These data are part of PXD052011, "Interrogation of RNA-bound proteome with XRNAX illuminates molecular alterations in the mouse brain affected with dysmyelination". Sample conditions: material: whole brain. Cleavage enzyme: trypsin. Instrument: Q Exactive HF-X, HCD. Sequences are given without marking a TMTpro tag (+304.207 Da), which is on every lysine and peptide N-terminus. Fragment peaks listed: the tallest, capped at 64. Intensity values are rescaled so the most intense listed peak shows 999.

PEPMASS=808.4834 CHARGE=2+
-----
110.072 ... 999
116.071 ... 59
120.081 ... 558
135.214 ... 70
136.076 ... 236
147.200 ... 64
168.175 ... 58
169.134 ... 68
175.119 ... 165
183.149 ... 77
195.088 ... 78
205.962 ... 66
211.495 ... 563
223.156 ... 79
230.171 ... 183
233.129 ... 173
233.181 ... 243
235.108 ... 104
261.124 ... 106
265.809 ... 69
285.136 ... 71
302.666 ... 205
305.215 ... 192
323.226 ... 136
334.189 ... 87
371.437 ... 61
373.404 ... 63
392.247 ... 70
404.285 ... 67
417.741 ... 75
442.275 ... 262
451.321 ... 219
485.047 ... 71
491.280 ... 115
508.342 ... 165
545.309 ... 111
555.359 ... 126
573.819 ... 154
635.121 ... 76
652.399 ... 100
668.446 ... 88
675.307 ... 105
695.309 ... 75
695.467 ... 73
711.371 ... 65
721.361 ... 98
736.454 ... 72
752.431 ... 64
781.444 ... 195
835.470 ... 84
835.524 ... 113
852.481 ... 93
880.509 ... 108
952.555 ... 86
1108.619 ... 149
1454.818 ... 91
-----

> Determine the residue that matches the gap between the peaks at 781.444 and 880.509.
gap=99.065; residue=valine (V); residue mass=99.068

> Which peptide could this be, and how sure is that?
SFLEVLDGK
Estimated confidence: near certain
Competing matches: none

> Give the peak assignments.
120.081 = imm. F | 451.321 = y1 | 781.444 = b4 | 305.215 = whole tag | 508.342 = y2 | 1108.619 = b7 | 835.524 = y5 | 880.509 = b5 | 652.399 = b3 | 736.454 = y4 | 392.247 = b1